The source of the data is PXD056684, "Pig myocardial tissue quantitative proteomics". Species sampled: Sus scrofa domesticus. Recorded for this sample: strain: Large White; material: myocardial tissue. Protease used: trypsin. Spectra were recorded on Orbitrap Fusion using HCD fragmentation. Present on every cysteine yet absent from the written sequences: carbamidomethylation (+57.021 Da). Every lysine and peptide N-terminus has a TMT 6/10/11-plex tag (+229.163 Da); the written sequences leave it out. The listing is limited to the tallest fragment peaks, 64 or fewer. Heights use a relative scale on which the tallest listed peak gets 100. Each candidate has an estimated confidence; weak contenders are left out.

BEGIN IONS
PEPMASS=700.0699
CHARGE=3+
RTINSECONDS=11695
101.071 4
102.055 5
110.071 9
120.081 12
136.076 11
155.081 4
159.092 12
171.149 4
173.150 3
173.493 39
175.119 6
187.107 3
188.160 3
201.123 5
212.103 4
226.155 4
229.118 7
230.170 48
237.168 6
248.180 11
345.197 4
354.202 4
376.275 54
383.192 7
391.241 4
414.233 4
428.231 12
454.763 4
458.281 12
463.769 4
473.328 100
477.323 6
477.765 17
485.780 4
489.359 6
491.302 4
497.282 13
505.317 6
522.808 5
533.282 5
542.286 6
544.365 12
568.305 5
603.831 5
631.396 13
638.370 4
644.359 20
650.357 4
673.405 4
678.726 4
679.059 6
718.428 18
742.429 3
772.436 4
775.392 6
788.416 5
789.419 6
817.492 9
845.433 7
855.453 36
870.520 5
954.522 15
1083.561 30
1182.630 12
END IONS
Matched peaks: 376.275 [y1] | 473.328 [y2] | 237.168 [y2^2] | 544.365 [y3] | 631.396 [y4] | 718.428 [y5] | 817.492 [y6] | 345.197 [b1] | 458.281 [b2] | 644.359 [b3] | 855.453 [b6] | 954.522 [b7] | 1083.561 [b8] | 1182.630 [b9] | 155.081 [internal-GP] | 187.107 [internal-VS] | 201.123 [internal-VE-CO] | 212.103 [internal-GPG] | 229.118 [internal-VE] | 383.192 [internal-PGVE] | 102.055 [imm. E] | 159.092 [imm. W] | 230.170 [intact tag]
Interpretation: DLWGPGVEVVVSSAPK
Match confidence: 0.99
PTMs: only the fixed ones | Precursor error: +0.1 ppm | Intensity explained: 61% | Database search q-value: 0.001 | Termini: one end was not made by the enzyme | Order not shown by the fragments: G4-G6